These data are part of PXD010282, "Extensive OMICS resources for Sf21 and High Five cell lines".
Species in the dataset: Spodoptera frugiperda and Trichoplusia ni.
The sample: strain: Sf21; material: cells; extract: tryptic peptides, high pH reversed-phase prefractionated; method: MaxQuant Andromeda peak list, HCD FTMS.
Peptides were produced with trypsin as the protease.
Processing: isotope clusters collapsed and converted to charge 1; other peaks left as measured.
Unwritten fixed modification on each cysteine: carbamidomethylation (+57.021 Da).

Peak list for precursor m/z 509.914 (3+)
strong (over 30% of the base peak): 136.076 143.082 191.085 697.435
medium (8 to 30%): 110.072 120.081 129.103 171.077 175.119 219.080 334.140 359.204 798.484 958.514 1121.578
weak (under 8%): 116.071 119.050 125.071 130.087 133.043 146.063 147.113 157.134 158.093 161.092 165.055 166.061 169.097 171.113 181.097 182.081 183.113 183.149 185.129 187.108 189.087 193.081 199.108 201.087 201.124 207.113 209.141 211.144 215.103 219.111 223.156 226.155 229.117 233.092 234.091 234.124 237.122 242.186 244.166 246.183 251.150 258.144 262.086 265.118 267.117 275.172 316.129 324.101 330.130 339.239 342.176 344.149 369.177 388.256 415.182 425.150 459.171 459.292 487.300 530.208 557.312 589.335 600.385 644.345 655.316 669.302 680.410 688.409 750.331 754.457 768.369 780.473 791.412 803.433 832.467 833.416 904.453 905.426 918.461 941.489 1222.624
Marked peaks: 133.043 imm(C(cam)); 136.076 imm(Y); 158.093 y1-NH3; 161.092 int(ST-CO); 171.077 int(ST-H2O); 171.113 int(TP-CO); 175.119 y1; 181.097 int(TP-H2O); 183.149 int(PL-CO); 189.087 int(ST); 191.085 a2; 199.108 int(TP); 211.144 int(PL); 219.080 b2; 226.155 int(KP); 234.091 int(CT-CO); 237.122 int(TY-CO); 242.186 int(LK); 262.086 int(CT); 265.118 int(TY); 324.101 int(YC); 339.239 int(PLK); 342.176 y3-NH3; 359.204 y3; 425.150 int(TYC); 487.300 y4; 600.385 y5; 680.410 y6-NH3; 697.435 y6; 780.473 y7-H2O; 798.484 y7; 941.489 y8-NH3; 958.514 y8; 1121.578 y9; 1222.624 y10
Proposed sequence: SMSTYCTPLKPSR
Conf.: confident
Other possibilities: none in contention
Modified residues: only the fixed ones | Molecular formula: C64H106N18O21S2 | Calculated monoisotopic mass: 1526.7221 Da | Backbone bonds with an ion: 10 of 12 | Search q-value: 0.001 | Residues whose order the peaks leave open: S1-M2, P11-S12